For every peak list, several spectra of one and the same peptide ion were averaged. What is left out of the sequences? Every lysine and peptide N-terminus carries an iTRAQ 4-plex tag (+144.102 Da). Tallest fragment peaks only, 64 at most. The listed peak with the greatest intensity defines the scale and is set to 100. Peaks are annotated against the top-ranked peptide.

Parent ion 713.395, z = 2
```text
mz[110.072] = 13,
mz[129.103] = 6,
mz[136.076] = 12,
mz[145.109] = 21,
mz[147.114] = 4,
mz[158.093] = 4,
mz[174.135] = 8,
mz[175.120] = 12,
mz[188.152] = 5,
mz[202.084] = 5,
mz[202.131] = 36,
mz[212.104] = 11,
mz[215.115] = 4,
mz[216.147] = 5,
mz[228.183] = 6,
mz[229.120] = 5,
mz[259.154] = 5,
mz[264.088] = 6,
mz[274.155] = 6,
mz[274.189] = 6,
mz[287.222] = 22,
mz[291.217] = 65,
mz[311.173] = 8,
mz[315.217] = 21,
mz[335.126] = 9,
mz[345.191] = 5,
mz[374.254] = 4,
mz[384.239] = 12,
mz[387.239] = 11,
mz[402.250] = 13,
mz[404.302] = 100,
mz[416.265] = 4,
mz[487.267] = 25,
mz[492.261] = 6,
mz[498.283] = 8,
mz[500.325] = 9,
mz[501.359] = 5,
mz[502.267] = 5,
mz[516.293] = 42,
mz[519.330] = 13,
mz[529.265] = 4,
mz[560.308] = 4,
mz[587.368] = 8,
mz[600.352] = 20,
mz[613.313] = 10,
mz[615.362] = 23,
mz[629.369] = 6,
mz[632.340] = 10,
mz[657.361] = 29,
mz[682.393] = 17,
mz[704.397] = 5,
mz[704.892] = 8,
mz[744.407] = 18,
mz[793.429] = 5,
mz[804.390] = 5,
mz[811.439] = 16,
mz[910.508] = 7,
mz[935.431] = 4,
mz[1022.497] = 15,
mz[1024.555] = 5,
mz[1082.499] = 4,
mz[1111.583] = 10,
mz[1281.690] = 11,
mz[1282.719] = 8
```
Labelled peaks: 136.076 = imm(Y) | 145.109 = whole tag | 174.135 = a_1 | 202.084 = int. SN | 202.131 = b_1 | 229.120 = int. VE | 274.189 = y_1-NH3 | 287.222 = a_2 | 291.217 = y_1 | 315.217 = b_2 | 374.254 = a_3 | 384.239 = b_3-H2O | 402.250 = b_3 | 404.302 = y_2 | 498.283 = b_4-H2O | 516.293 = b_4 | 519.330 = y_3 | 587.368 = a_5 | 615.362 = b_5 | 682.393 = y_4 | 704.397 = parent-H2O++ | 704.892 = parent-NH3++ | 744.407 = b_6 | 793.429 = y_5-H2O | 811.439 = y_5 | 910.508 = y_6 | 1022.497 = b_8 | 1024.555 = y_7 | 1111.583 = y_8
First choice: GISNVEYDLK [99%]
PTMs: only the fixed ones | Elemental formula: C58[13C]6H104N14[15N]2O20 | Theoretical neutral mass: 1424.7755 Da | Explained intensity: 64%

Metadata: Species of origin: Plasmodium falciparum. Fragmentation was carried out by HCD.